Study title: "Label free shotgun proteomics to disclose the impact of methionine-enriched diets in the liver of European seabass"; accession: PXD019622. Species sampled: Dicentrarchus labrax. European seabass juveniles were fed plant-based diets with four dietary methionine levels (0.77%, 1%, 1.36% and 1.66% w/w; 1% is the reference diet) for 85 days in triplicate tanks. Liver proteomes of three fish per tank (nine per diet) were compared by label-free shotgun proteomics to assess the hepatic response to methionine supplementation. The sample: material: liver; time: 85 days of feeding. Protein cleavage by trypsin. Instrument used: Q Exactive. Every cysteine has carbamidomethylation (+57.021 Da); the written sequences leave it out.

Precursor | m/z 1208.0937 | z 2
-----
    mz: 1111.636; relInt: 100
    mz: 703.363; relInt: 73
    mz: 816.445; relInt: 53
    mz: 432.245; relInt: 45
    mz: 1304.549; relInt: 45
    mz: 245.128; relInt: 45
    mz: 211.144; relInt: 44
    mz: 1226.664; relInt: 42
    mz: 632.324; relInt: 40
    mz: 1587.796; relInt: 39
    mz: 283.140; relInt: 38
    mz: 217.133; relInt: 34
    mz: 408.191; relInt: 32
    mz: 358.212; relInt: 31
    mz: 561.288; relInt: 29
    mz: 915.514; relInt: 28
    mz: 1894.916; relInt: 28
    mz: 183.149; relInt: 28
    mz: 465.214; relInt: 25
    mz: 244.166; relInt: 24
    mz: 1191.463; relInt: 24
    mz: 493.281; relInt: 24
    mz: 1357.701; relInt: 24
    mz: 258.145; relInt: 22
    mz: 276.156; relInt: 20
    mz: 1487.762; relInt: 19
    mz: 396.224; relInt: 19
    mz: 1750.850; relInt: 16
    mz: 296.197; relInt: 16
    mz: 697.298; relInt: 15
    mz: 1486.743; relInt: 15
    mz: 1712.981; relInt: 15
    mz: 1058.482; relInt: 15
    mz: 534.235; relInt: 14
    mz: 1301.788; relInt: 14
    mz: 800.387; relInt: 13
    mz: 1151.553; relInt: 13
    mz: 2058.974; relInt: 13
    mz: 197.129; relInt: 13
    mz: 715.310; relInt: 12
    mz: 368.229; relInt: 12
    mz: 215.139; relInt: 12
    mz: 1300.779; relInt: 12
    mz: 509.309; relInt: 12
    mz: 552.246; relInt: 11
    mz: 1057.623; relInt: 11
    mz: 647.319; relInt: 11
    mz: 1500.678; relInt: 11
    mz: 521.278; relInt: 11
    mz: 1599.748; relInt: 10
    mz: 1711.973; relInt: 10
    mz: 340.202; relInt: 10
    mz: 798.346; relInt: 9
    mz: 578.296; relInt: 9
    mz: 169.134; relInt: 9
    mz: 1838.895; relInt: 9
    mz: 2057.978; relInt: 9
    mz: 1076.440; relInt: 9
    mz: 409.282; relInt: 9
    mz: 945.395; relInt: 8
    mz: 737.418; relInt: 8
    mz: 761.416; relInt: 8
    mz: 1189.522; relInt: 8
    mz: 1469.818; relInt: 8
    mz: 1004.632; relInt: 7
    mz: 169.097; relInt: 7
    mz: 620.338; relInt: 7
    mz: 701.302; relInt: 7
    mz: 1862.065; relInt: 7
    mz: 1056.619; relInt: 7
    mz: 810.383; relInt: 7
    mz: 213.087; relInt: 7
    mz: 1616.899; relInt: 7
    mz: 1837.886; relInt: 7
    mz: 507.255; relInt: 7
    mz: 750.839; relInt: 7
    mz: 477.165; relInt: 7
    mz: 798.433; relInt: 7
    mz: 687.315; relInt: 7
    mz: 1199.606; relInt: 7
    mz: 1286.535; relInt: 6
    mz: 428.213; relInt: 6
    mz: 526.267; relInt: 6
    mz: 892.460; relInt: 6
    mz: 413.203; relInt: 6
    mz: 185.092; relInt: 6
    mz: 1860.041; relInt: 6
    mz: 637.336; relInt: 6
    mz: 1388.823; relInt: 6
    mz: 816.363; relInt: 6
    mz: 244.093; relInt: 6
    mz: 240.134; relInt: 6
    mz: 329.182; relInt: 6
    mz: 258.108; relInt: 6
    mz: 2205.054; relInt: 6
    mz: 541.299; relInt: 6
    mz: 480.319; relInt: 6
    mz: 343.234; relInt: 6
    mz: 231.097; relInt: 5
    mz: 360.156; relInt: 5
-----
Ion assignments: y2 +EK 276.156; y4 +GV 432.245; y5 +E 561.288; y6 +A 632.324; y7 +A 703.363; y8 +I 816.445; y9 +V 915.514; y11 +PV 1111.636; y12 +D 1226.664; y13 +M 1357.701; y14 +E 1486.743; y15 +T 1587.796; y16 +Y 1750.850; y17 +S 1837.886; y18 +G 1894.916; y19 +Y 2057.978; y20 +F 2205.054; y21 2+ +P 1151.553; b2 +IP 211.144; b3 +F 358.212; b4 +Y 521.278; b5 +G 578.296; b9 1058.482; b10 +M 1189.522; b11 +D 1304.549; b13 +PV 1500.678; b14 +V 1599.748; y2-H2O 258.145; y8-H2O 798.433; b3-H2O 340.202; b6-H2O 647.319; b7-H2O 810.383; b11-H2O 1286.535; a2 183.149; a4 493.281; internal PV-CO 169.134; internal DP-CO 185.092; internal PV 197.129; internal DP 213.087; internal PF-CO 217.133; internal TE 231.097; internal PF 245.128; internal AEG 258.108; internal PVV 296.197; internal PFY 408.191; internal PVVI 409.282; internal PFYG 465.214; internal TEMD 477.165; internal PVVIA 480.319; internal PFYGS 552.246; internal PFYGSY 715.310; y17 isotope 1838.895; y19 isotope 2058.974
Hits:
1) IPFYGSYTEMDPVVIAAEGVEK - secure
Mods: none
Molecular formula: C111H167N23O35S
Calculated monoisotopic mass: 2414.1716 Da
Intensity explained: 71%
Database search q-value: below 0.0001
Protein: Signal recognition particle 54 kDa protein (srp54, A0A8C4NPV1)
Protein's organism: Dicentrarchus labrax
Precursor neutral mass: 2414.173 Da
Order not fixed by the main ion series: P12-V13, G19-V20, E21-K22